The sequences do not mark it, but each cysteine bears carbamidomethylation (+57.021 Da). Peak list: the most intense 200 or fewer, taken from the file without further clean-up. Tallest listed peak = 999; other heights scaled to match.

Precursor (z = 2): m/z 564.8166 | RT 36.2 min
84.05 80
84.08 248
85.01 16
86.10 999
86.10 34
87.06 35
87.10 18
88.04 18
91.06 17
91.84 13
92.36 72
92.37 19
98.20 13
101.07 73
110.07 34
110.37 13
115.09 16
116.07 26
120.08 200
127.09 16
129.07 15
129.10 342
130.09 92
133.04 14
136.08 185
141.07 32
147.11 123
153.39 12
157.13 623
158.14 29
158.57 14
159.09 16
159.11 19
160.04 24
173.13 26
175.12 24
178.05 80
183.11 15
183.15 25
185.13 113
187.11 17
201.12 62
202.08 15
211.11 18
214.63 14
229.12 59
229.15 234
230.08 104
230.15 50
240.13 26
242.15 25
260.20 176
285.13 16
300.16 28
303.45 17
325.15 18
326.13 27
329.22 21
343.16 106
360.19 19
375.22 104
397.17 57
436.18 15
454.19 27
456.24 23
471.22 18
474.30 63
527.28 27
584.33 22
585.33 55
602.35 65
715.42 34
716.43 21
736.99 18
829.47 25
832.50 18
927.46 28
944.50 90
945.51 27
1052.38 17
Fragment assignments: 84.05 is Imm-Q-NH3, 84.08 is Imm-K-NH3, 86.10 is Imm-L/I, 87.06 is Imm-N, 87.10 is Imm-L/I M+1, 88.04 is Imm-D, 101.07 is Imm-Q, 129.10 is y1-H2O, 130.09 is y1-NH3, 147.11 is y1, 157.13 is a2, 158.14 is a2 M+1, 185.13 is b2, 201.12 is LD-CO internal, 202.08 is DN-CO internal, 229.12 is LD internal, 230.08 is DN internal, 242.15 is LQ internal, 260.20 is y2, 300.16 is b3, 343.16 is LDN internal, 375.22 is y3, 397.17 is b4-NH3, 456.24 is LDNL internal, 471.22 is DNLQ internal, 474.30 is y4, 527.28 is b5, 584.33 is y5-H2O, 585.33 is y5-NH3, 602.35 is y5, 829.47 is y7, 944.50 is y8, 945.51 is y8 M+1
Proposed peptide: ALDNLQVDLK 99%
Precursor error: +0.0 ppm
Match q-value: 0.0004
Protein match: Tetraspanin (CD63, B9EMD1)
Residues: 136-145
Species: Salmo salar
Precursor neutral mass: 1127.619 Da

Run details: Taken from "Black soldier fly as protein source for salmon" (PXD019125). In terms of species, the sample is from Salmo salar. Experimental condition: material: skin mucus; time: 7 weeks of feeding. The protein sample was treated with trypsin for digestion. Mass spectrometer Q Exactive, fragmentation HCD.